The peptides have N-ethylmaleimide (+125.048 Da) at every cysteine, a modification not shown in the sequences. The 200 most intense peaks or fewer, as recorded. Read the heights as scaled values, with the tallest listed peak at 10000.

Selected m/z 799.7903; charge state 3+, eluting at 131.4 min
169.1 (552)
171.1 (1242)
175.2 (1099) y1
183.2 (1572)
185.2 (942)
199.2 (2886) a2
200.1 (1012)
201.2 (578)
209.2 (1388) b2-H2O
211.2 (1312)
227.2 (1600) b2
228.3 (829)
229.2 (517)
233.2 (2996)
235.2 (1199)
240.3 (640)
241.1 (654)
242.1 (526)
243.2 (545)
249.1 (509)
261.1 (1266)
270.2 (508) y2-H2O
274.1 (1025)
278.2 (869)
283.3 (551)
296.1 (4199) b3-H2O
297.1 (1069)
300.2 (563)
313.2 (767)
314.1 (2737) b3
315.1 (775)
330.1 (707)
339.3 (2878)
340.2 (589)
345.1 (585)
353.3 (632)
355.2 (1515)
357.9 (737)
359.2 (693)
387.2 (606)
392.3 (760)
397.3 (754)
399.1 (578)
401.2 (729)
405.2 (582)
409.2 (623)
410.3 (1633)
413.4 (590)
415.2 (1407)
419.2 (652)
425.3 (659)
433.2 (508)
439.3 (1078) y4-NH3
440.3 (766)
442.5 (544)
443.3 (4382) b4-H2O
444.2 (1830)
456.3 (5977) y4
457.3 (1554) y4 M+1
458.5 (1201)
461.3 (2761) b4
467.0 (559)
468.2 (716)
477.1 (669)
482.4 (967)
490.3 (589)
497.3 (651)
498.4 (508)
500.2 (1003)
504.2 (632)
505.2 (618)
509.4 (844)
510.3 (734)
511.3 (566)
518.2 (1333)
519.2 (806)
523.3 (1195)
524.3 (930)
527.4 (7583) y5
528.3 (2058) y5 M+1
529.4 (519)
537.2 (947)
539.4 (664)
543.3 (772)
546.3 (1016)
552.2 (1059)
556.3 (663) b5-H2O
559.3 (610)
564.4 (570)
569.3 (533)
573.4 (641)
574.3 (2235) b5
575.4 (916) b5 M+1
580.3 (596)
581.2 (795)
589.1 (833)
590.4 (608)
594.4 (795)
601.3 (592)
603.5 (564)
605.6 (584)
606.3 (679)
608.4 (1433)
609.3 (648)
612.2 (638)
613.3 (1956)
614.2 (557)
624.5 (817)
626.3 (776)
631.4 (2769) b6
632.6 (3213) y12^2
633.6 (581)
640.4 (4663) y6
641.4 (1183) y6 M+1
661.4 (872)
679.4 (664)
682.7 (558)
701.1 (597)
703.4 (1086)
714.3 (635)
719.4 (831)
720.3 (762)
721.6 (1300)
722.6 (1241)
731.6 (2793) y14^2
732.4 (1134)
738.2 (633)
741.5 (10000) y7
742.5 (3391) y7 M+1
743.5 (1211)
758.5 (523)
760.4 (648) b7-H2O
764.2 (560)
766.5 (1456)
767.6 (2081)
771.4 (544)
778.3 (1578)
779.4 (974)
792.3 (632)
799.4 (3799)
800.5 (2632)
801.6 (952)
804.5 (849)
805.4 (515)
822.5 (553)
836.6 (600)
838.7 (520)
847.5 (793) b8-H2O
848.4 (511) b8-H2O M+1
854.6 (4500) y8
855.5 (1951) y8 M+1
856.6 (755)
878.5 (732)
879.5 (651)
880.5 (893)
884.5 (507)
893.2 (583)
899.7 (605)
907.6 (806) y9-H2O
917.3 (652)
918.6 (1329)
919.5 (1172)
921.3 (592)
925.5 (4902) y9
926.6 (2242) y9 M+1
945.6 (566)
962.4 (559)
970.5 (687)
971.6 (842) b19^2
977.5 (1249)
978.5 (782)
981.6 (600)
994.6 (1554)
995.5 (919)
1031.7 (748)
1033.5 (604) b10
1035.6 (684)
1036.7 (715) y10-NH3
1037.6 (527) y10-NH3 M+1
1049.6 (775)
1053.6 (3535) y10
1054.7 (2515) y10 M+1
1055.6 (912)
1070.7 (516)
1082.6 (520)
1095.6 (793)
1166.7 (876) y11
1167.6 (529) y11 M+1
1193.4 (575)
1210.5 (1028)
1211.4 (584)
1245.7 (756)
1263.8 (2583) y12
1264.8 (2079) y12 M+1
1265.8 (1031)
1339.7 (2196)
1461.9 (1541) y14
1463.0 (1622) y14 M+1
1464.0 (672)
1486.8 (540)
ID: (ac)-ALSFLGFSAPTPIQALTLAPAIR
Match confidence: probable, 85%
Runners-up: another sequence or form [unlikely, 15%]
Modifications: acetylation on the N-terminus | Elemental formula: C113H181N27O30 | Error: +1.0 ppm | Backbone bonds with an ion: 17 of 22 | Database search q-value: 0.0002 | Observed mass: 2396.349 Da | Residues the ladder does not order: A1-L2, F7-A9, P20-I22

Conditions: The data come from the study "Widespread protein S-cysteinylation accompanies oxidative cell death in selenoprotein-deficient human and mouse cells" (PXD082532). The study covers Homo sapiens and Mus musculus. The study asks whether disrupting selenocysteine metabolism upstream of GPX4 drives oxidative cell death, measuring protein S-cysteinylation. PSTK-knockout human HT-1080 cells and Txnrd1-knockout mouse Pfa1 cells were treated with or without buthionine sulfoximine to deplete glutathione, in the presence of liproxstatin-1, and cysteinylated, NEM-capped and unmodified cysteines were quantified in the same run. In situ TCA precipitation, lysis with NEM thiol blocking, acetone re-precipitation, in-gel trypsin digestion; C18 nanoLC 130-min gradient, Orbitrap Fusion Lumos with FAIMS (-40/-55/-70 V), DDA with HCD and ion-trap MS2. Sample conditions: extract: in-gel tryptic digest. Enzyme used for proteolysis: trypsin. The mass spectrometer used was Orbitrap Fusion Lumos, with HCD as the fragmentation method. MS2 resolution: low (0.5 m/z tolerance).